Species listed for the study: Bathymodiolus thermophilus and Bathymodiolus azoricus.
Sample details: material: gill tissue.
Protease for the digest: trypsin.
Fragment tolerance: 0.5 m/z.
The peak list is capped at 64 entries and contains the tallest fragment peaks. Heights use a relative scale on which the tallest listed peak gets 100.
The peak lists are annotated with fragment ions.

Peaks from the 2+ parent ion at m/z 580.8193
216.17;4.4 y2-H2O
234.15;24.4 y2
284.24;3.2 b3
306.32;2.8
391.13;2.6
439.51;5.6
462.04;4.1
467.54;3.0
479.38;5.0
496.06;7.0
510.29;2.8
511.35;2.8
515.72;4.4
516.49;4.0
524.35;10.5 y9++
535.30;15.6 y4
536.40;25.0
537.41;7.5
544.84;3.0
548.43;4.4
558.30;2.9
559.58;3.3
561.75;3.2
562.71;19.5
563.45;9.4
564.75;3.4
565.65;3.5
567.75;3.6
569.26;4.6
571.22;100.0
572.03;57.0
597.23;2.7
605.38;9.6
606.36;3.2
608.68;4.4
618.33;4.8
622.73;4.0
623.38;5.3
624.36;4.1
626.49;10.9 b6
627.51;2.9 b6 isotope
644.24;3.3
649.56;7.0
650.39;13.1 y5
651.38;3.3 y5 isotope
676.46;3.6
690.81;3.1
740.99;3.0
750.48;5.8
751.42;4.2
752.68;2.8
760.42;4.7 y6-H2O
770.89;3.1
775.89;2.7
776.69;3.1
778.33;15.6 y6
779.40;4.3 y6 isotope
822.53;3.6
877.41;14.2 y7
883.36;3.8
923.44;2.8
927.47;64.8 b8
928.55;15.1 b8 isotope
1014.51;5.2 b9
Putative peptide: LGIVKDWDSK
Probability correct: 99%
Precursor mass error: +0.3 ppm; Backbone bonds with an ion: 7 of 9; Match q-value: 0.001; Order taken from the database: G2-I3, W7-D8